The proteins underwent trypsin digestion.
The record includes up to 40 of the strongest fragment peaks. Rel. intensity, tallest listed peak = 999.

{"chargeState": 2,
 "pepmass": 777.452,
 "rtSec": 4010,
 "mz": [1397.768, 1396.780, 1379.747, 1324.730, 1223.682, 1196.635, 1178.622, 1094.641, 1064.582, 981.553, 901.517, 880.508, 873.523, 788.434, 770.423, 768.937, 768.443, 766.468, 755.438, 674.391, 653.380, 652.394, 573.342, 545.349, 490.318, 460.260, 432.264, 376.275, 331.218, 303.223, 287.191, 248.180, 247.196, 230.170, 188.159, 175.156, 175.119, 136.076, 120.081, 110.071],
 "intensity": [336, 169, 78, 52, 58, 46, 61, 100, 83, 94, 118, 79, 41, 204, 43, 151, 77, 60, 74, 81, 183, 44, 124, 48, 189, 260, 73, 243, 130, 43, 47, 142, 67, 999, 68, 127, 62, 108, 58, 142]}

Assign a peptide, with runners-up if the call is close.
[TMT6plex]-TELTNIYNK[TMT6plex] (secure, 99%)

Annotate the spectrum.
y(1) at 376.275, y(2) at 490.318, y(3) at 653.380, y(4) at 766.468, y(5) at 880.508, y(6) at 981.553, y(7) at 1094.641, y(8) at 1223.682, b(1) at 331.218, b(2) at 460.260, b(3) at 573.342, b(4) at 674.391, b(5) at 788.434, b(6) at 901.517, b(7) at 1064.582, b(8) at 1178.622, b(5)-H2O at 770.423, a(1) at 303.223, a(2) at 432.264, a(3) at 545.349, a(6) at 873.523, parent-H2O 2+ at 768.443, parent-NH3 2+ at 768.937, Imm-Y at 136.076, whole tag at 230.170

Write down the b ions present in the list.
b1, b2, b3, b4, b5, b6, b7 and b8.

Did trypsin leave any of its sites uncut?
Zero missed sites.

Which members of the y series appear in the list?
y1, y2, y3, y4, y5, y6, y7 and y8.

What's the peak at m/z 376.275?
Assignment for m/z 376.275: y(1), i.e. the last residue (K), charge 1+.